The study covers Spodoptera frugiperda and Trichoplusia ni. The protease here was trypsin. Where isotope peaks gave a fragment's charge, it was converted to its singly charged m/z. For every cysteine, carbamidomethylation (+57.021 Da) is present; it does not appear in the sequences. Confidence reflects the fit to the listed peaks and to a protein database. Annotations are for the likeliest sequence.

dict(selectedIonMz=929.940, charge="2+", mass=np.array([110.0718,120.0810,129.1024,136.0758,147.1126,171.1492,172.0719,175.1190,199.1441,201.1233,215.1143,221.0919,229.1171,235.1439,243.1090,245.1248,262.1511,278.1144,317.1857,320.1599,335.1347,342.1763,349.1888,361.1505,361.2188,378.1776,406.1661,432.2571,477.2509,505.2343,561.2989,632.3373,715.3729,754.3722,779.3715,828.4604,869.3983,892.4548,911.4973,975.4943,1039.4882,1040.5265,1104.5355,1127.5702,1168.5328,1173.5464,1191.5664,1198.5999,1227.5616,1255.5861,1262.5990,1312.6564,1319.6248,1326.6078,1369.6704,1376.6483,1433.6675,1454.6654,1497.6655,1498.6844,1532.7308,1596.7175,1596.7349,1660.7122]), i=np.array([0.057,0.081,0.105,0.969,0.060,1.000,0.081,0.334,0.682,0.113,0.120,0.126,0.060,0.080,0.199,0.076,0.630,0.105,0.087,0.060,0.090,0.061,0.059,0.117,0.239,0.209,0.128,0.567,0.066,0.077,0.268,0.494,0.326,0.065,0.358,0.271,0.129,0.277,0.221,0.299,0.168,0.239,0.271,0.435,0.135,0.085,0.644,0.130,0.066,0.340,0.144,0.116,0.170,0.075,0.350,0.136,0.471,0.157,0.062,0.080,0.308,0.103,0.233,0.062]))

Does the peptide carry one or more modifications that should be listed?
The answer is yes: oxidation on M10 and oxidation on M12.

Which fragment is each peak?
175.1190 y1; 262.1511 y2; 361.2188 y3; 432.2571 y4; 561.2989 y5; 632.3373 y6; 779.3715 y7; 892.4548 y8; 1039.4882 y9; 1168.5328 y10; 1326.6078 y12; 1497.6655 y15; 199.1441 b2; 245.1248 y2-NH3; 715.3729 y7-CH4SO; 828.4604 y8-CH4SO; 975.4943 y9-CH4SO; 1104.5355 y10-CH4SO; 1191.5664 y11-CH4SO; 1262.5990 y12-CH4SO; 1319.6248 y13-CH4SO; 1376.6483 y14-CH4SO; 1433.6675 y15-CH4SO; 1596.7349 y16-CH4SO; 171.1492 a2; 172.0719 int(GGG); 221.0919 int(YG); 243.1090 int(GGGA); 278.1144 int(YGG); 320.1599 int(VYG); 335.1347 int(YGGG); 136.0758 Imm-Y

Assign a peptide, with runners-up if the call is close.
VVYGGGASEM[Oxidation]LM[Oxidation]AEAVSR
Match probability: 99%
Could also be: none close

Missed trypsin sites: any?
None.

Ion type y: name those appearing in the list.
y1, y2, y3, y4, y5, y6, y7, y8, y9, y10, y12 and y15.